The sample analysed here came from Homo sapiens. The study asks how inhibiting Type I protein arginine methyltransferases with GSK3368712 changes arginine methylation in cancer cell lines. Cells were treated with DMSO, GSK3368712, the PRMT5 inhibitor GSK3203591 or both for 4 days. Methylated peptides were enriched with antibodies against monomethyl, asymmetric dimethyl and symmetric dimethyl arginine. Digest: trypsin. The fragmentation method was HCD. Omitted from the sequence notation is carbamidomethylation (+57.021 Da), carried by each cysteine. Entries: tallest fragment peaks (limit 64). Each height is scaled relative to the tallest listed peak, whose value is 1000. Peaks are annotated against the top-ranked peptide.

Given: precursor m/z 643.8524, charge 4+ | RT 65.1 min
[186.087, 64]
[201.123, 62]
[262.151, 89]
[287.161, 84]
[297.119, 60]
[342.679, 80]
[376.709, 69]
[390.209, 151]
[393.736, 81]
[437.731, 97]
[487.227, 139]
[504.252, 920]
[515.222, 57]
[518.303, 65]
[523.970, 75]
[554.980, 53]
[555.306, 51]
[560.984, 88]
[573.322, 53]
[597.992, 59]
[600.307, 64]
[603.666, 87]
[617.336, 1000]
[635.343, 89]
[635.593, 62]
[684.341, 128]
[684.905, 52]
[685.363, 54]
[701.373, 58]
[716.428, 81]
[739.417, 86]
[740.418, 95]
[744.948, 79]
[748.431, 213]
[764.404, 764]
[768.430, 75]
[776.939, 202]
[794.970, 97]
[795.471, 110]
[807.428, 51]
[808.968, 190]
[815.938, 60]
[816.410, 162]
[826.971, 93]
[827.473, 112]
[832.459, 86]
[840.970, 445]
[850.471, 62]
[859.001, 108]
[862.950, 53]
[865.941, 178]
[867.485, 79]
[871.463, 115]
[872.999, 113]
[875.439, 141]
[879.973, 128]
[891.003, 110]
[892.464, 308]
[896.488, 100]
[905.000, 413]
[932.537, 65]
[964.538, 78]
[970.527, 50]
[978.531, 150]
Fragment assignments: 617.34 is y5, 504.25 is y4, 764.40 is y6, 840.97 is b13 2+, 905.00 is b14 2+, 892.46 is y7, 748.43 is b11 2+, 776.94 is b12 2+, 390.21 is y3, 978.53 is b15 2+, 875.44 is y7-NH3, 487.23 is y4-NH3, 879.97 is y14 2+, 684.34 is b5-NH3, 871.46 is y14-NH3 2+, 896.49 is b14-NH3 2+, 437.73 is y7-H2O 2+, 262.15 is y2, 560.98 is b13 3+, 603.67 is b14 3+, 739.42 is b11-H2O 2+, 832.46 is b13-NH3 2+, 287.16 is b4 2+, 342.68 is b5-NH3 2+, 768.43 is b12-NH3 2+, 518.30 is b12 3+, 186.09 is internal QG, 600.31 is y5-NH3, 815.94 is y13 2+, 701.37 is b5, 573.32 is b4, 807.43 is y13-NH3 2+, 555.31 is b4-H2O
Interpretation: QLR[Dimethyl]M[Oxidation]QLQQR[Dimethyl]LQGQQFLNQSR, probable, 85%; else none of these, outside chance, 15%
PTMs: dimethylation on R3, oxidation on M4 and dimethylation on R9 | Monoisotopic mass: 2571.3816 Da | Precursor error: -0.4 ppm | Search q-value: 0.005 | Source protein: Nuclear receptor coactivator 3 (NCOA3, Q9Y6Q9) | Location: 1169-1188 | Species: Homo sapiens | Residues whose order the peaks leave open: Q1-M4, Q8-Q11, S19-R20